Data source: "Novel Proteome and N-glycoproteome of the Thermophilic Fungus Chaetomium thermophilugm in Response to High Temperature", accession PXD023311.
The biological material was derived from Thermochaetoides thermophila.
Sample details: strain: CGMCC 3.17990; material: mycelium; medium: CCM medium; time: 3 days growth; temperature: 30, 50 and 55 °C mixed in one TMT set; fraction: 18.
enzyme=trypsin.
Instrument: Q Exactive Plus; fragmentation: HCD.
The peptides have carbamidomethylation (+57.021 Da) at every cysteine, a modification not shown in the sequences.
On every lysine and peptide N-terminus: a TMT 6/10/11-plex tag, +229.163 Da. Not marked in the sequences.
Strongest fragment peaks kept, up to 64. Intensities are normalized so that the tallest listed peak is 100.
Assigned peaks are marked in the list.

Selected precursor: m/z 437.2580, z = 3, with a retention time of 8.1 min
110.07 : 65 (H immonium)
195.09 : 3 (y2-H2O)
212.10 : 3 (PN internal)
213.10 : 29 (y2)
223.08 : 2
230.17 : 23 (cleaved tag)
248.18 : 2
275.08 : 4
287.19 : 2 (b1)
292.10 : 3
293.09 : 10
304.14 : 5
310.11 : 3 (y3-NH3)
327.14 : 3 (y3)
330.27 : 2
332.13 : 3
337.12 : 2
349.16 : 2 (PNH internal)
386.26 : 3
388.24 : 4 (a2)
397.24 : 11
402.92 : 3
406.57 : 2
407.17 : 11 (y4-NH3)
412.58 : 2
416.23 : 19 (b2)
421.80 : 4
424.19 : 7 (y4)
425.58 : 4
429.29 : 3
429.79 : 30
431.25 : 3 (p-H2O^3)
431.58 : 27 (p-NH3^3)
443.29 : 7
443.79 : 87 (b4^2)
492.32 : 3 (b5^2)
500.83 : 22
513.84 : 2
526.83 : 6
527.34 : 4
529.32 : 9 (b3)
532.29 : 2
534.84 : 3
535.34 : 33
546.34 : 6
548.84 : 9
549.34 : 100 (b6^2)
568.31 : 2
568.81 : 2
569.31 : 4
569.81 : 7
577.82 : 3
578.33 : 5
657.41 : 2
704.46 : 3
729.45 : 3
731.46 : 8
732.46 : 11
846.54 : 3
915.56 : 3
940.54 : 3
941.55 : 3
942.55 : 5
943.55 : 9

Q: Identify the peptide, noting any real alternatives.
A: GEIKPNHG
Confidence: 0.99

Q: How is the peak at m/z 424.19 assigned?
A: m/z 424.19, ion y4, the last 4 residues (PNHG), charge 1+.

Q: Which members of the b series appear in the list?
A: b1, b2, b3, b4, b5 and b6.

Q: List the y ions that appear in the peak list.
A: y2, y3 and y4.